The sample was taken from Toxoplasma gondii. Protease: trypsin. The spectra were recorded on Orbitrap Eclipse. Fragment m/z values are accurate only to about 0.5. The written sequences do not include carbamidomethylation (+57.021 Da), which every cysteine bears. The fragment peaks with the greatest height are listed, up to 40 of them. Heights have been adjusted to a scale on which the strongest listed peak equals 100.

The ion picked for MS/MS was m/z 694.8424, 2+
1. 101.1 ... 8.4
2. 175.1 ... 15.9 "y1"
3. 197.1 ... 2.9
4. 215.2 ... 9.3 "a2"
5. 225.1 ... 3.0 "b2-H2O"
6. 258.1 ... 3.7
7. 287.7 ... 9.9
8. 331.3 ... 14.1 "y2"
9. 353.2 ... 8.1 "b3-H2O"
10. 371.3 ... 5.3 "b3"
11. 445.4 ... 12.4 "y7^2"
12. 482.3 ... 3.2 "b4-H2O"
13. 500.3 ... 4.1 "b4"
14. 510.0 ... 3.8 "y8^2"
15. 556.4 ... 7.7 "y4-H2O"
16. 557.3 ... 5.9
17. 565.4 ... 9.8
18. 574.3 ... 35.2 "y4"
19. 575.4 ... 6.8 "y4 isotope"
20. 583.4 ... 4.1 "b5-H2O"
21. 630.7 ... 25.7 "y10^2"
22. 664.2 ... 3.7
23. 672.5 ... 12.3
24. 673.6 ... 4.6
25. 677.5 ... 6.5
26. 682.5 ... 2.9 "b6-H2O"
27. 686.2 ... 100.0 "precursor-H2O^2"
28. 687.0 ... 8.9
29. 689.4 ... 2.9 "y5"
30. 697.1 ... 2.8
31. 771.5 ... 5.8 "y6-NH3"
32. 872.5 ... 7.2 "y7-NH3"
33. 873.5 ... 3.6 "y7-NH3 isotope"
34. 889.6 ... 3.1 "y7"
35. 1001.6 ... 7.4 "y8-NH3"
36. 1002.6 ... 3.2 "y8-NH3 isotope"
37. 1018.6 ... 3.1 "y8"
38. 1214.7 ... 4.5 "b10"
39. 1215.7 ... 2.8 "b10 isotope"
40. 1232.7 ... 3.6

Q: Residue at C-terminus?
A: Arginine (R)

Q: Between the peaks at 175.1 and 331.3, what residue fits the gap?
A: The separation is 156.2, consistent with arginine (R) at residue mass 156.1.

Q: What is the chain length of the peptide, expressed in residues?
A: It has 11 residues.

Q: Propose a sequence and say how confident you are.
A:
1) ELQETVDNERR (very high, 99%)

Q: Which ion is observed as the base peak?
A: Ion: precursor-H2O^2. m/z: 686.2. Corresponds to the whole peptide after loss of water.

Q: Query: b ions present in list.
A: b3, b4 and b10.

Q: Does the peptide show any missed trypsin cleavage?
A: 1 (after R10).